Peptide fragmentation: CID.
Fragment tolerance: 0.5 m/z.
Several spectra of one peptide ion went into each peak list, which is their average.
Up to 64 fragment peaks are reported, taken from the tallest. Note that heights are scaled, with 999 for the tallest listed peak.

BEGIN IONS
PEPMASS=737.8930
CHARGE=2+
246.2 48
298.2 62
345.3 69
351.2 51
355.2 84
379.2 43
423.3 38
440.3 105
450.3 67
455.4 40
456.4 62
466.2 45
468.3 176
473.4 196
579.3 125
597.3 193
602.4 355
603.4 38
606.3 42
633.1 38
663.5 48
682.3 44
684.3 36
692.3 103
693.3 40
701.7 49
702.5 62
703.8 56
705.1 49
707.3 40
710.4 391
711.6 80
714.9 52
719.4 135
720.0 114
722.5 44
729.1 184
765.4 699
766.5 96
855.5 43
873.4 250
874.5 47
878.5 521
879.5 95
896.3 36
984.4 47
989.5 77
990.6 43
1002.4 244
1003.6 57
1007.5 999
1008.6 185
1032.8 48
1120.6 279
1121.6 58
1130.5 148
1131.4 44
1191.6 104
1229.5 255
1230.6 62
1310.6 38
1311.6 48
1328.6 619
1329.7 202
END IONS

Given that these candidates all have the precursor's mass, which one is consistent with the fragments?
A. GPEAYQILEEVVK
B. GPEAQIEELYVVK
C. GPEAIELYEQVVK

C; GPEAIELYEQVVK. Matched b and y fragment ions: 9 for A, 10 for B and 18 for C.

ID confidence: very strong
Peaks accounted for: 246.2 is y2, 345.3 is y3, 355.2 is b4, 450.3 is b5-H2O, 468.3 is b5, 473.4 is y4, 579.3 is b6-H2O, 597.3 is b6, 602.4 is y5, 603.4 is y5 M+1, 692.3 is b7-H2O, 693.3 is b7-H2O M+1, 710.4 is b7, 711.6 is b7 M+1, 729.1 is parent-H2O++, 765.4 is y6, 766.5 is y6 M+1, 855.5 is b8-H2O, 873.4 is b8, 874.5 is b8 M+1, 878.5 is y7, 879.5 is y7 M+1, 984.4 is b9-H2O, 989.5 is y8-H2O, 990.6 is y8-H2O M+1, 1002.4 is b9, 1003.6 is b9 M+1, 1007.5 is y8, 1008.6 is y8 M+1, 1120.6 is y9, 1121.6 is y9 M+1, 1130.5 is b10, 1131.4 is b10 M+1, 1191.6 is y10, 1229.5 is b11, 1230.6 is b11 M+1, 1310.6 is b12-H2O, 1311.6 is b12-NH3, 1328.6 is b12, 1329.7 is b12 M+1